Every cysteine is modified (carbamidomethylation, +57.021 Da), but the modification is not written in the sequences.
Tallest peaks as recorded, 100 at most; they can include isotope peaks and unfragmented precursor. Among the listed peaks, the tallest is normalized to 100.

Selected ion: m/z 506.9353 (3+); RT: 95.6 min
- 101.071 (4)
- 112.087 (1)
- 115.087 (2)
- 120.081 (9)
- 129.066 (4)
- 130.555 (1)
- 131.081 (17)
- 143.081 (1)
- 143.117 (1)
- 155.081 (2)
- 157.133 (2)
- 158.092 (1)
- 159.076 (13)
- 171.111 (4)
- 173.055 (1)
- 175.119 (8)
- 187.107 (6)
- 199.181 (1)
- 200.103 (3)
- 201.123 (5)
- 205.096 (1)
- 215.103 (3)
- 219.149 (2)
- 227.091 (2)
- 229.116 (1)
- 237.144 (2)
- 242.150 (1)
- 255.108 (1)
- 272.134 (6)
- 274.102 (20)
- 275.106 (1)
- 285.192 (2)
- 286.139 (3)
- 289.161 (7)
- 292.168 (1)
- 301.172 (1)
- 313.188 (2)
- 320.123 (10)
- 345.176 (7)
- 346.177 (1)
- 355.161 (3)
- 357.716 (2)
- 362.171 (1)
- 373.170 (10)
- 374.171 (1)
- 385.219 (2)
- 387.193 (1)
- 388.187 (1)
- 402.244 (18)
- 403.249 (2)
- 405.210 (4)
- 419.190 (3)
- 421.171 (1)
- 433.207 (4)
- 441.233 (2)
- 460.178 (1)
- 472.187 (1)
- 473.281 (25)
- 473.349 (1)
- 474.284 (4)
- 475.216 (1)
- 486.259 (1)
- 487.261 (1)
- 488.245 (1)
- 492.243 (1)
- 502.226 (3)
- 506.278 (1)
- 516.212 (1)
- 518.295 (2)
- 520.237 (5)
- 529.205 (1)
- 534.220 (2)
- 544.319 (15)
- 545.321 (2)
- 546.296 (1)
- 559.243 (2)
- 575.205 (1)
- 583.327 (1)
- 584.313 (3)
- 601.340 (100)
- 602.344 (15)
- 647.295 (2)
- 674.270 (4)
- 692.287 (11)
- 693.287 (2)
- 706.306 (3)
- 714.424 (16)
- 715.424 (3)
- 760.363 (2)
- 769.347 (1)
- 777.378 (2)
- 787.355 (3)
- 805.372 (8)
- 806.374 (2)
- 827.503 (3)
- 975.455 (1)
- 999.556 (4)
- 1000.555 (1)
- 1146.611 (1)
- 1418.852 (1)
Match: SADVFGDLLGAALNR, probability 0.99
Calculated mass: 1517.7838 Da | Error: +0.2 ppm | Intensity explained: 89% | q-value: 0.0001 | Measured neutral mass: 1517.784 Da | Stretches of unproven order: S1-A2, G6-D7
Annotation: 601.340 = y6+, 473.281 = y4+, 274.102 = b3+, 402.244 = y3+, 131.081 = a2+, 714.424 = y7+, 602.344 = y6+ isotope, 544.319 = y5+, 159.076 = b2+, 692.287 = b7+, 320.123 = internal FGD, 373.170 = b4+, 120.081 = immonium F, 175.119 = y1+, 805.372 = b8+, 289.161 = y2+, 345.176 = a4+, 187.107 = internal DV-CO, 272.134 = y2-NH3+, 201.123 = internal DL-CO, 520.237 = b5+, 101.071 = internal GA-CO, 474.284 = y4+ isotope, 433.207 = internal ADVF, 129.066 = internal GA, 999.556 = y10+, 674.270 = b7-H2O+, 171.111 = internal LG, 200.103 = internal GAA, 286.139 = internal ADV, 715.424 = y7+ isotope, 215.103 = internal DV, 355.161 = b4-H2O+, 502.226 = b5-H2O+, 584.313 = y6-NH3+, 787.355 = b8-H2O+, 827.503 = y8+, 419.190 = internal DVFG, 693.287 = b7+ isotope, 237.144 = y4++, 777.378 = a8+, 385.219 = y3-NH3+, 545.321 = y5+ isotope, 357.716 = y7++, 403.249 = y3+ isotope, 313.188 = internal LGAA, 806.374 = b8+ isotope, 115.087 = internal AA-CO, 205.096 = internal FG, 374.171 = b4+ isotope, 229.116 = internal DL, 173.055 = internal GD, 275.106 = b3+ isotope, 1000.555 = y10+ isotope, 346.177 = a4+ isotope, 362.171 = internal DVF, 492.243 = a5+, 301.172 = y6++, 242.150 = internal LGA, 158.092 = y1-NH3+, 143.081 = internal AA, 112.087 = immonium R-NH3, 143.117 = internal LG-CO

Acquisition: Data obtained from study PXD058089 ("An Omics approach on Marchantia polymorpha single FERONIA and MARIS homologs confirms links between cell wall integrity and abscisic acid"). Species of origin: Marchantia polymorpha. enzyme=trypsin. Run on Q Exactive Plus, fragmented with HCD.